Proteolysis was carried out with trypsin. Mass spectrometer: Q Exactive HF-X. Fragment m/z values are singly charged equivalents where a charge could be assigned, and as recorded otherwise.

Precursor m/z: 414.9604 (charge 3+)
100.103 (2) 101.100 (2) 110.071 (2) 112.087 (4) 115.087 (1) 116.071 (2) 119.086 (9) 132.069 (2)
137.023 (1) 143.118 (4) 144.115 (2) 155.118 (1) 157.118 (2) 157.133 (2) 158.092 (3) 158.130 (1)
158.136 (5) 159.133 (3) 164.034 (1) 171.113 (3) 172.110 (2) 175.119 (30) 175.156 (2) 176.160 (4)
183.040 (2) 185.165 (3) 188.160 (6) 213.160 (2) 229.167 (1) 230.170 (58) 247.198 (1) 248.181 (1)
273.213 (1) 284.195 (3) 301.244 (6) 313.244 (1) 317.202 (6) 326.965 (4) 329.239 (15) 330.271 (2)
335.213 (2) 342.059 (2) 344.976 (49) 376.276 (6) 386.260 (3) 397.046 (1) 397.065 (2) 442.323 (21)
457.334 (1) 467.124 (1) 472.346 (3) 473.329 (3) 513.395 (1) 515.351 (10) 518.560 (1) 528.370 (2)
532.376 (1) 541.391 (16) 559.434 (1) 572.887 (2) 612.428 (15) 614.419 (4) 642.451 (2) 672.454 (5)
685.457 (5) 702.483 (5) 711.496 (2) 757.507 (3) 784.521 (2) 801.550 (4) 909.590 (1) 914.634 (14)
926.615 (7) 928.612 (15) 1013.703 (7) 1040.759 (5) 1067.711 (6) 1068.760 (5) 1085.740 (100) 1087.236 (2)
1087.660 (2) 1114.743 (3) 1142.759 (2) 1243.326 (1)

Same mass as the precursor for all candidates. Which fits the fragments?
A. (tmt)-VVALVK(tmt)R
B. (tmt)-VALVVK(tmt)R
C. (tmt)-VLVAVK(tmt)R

Answer: C
b and y ion matches: 7 for A, 7 for B and 11 for C.

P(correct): 99%
Peak assignments:
mz,ion
175.119,y1
532.376,y2
702.483,y4
801.550,y5
914.634,y6
329.239,b1
442.323,b2
541.391,b3
612.428,b4
711.496,b5
1068.760,b6
158.092,y1-NH3
515.351,y2-NH3
614.419,y3-NH3
685.457,y4-NH3
784.521,y5-NH3
301.244,a1
513.395,a3
1040.759,a6
284.195,LVA internal
528.370,AVK(tmt) internal
112.087,immonium R-NH3
230.170,cleaved tag